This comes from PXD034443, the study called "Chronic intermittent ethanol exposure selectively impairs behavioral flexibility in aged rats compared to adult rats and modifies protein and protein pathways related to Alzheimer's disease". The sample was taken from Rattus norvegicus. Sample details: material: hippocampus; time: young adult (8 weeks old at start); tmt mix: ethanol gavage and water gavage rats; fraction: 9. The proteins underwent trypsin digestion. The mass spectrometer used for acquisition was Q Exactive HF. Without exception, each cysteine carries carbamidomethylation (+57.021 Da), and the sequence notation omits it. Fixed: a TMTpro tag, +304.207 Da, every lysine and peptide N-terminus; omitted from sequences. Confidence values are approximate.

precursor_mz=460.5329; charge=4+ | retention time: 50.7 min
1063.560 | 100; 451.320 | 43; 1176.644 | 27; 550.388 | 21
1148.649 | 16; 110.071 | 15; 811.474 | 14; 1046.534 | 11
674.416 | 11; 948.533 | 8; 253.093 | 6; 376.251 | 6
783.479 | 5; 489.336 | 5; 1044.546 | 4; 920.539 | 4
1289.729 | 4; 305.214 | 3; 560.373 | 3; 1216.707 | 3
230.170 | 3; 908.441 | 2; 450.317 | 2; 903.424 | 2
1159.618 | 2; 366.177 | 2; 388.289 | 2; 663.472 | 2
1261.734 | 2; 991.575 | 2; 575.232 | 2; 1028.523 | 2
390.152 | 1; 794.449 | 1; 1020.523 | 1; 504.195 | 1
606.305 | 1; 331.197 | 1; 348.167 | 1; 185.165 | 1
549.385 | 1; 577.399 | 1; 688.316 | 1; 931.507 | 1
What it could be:
1) ALANHHDLLVK 0.99
Elemental formula: C71[13C]14H141N19[15N]4O21
Theoretical neutral mass: 1838.1023 Da
Mass error: +0.1 ppm
Cleavages seen: 10 of 10
Protein's organism: Rattus norvegicus
Observed mass: 1838.102 Da
Residues the ladder does not order: none
Identified fragments:
  110.07 immonium H
  253.09 internal HD
  305.21 cleaved tag
  366.18 internal HDL
  376.25 b1
  390.15 internal HHD
  451.32 y1
  489.34 b2
  504.20 internal NHHD
  550.39 y2
  560.37 b3
  663.47 y3
  674.42 b4
  783.48 a5
  794.45 b5-NH3
  811.47 b5
  920.54 a6
  931.51 b6-NH3
  948.53 b6
  1046.53 b7-NH3
  1063.56 b7
  1148.65 a8
  1159.62 b8-NH3
  1176.64 b8
  1261.73 y8-H2O
  1289.73 b9